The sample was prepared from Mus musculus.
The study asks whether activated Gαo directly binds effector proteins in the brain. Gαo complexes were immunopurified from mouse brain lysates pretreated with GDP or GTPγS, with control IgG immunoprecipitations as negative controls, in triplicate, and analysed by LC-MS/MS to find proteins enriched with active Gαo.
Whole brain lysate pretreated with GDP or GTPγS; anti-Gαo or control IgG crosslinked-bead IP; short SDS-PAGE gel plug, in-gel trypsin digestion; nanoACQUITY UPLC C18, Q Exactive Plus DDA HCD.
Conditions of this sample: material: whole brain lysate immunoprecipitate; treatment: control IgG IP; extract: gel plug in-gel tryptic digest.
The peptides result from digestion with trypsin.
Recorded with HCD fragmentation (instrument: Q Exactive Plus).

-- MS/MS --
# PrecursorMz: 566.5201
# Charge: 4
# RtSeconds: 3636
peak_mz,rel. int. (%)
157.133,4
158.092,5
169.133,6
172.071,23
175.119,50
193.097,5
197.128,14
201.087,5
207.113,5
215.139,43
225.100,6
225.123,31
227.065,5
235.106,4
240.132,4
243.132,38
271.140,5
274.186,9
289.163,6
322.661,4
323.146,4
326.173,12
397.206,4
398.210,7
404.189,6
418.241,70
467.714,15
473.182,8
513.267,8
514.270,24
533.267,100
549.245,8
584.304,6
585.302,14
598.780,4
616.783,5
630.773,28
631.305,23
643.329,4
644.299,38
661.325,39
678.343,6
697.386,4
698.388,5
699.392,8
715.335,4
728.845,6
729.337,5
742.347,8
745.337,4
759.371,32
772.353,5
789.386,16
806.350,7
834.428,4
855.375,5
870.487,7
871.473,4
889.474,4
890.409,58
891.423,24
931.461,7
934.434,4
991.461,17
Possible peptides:
1) M(+15.99)TSHPVHQYYLTGAQDGSVR 99%
Modified residues: oxidation on M1; Elemental formula: C97H147N29O32S; Monoisotopic mass: 2262.0488 Da; Mass error: +1.1 ppm; Intensity explained: 51%; Backbone bonds with an ion: 11 of 19; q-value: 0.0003; Protein: DmX-like protein 2 (Dmxl2, Q8BPN8); Location: 2765-2784; Taxon: Mus musculus; Order taken from the database: M1-H4, P5-H7, L11-T12, G13-A14, G17-S18
Interpreted peaks:
- 533.267: y5
- 418.241: y4
- 175.119: y1
- 215.139: int(LT)
- 661.325: y6
- 644.299: y6-NH3
- 630.773: b10^2
- 789.386: y8
- 467.714: b8^2
- 197.128: int(PV)
- 274.186: y2
- 549.245: b9^2
- 473.182: b4
- 806.350: b7
- 169.133: int(PV-CO)
- 728.845: b12-H2O^2
- 225.100: int(SH)
- 772.353: y8-NH3
- 729.337: b12-NH3^2
- 158.092: y1-NH3
- 715.335: y7-NH3